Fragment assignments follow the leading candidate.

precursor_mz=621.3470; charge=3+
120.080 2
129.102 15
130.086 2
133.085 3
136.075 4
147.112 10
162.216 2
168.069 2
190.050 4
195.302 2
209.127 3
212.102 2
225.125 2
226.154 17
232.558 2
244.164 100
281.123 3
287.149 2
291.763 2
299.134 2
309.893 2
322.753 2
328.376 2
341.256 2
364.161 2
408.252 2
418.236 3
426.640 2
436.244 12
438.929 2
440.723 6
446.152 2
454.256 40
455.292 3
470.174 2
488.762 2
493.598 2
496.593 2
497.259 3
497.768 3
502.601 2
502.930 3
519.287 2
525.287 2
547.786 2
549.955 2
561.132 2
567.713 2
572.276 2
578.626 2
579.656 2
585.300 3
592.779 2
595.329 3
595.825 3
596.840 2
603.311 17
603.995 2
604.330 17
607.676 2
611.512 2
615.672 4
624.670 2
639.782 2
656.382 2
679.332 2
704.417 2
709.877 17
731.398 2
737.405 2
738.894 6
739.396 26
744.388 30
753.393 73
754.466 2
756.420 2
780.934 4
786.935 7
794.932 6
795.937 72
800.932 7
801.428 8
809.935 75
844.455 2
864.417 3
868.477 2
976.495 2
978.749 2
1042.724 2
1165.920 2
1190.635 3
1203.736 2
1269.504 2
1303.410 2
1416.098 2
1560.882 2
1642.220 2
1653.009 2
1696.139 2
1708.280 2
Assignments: imm. F = 120.080, y1-H2O = 129.102, y1-NH3 = 130.086, imm. Y = 136.075, y1 = 147.112, int PN = 212.102, y2-H2O = 226.154, y2 = 244.164, int PNS-H2O = 281.123, b2-NH3 = 287.149, int PNS = 299.134, b6^2 = 440.723, b9-H2O^2 = 595.329, b9-H2O^2+i = 595.825, b9^2 = 604.330, parent-NH3^3 = 615.672, b11^2 = 709.877, y7-NH3 = 739.396, b12-H2O^2 = 744.388, b12^2 = 753.393, y7 = 756.420, b13-H2O^2 = 800.932, b13-NH3^2 = 801.428, b13^2 = 809.935, b7-NH3 = 976.495, b9-NH3 = 1190.635
Candidate sequences:
1. FRQRYEILTPNSIPK, probability 0.99
Elemental formula: C85H136N24O23
Calculated monoisotopic mass: 1861.0210 Da
Precursor error: -1.0 ppm
Backbone bonds with an ion: 7 of 14
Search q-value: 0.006

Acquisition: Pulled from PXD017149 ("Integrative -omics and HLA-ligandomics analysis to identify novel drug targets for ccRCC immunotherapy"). The biological source of the sample is Homo sapiens. The sample: material: tumor tissue; clinical group: clear cell renal cell carcinoma; extract: HLA class II peptides (Tü39 and L243 immunoprecipitation). These peptides were analyzed without prior protease digestion. Instrument used: LTQ Orbitrap. Fragmentation used: HCD.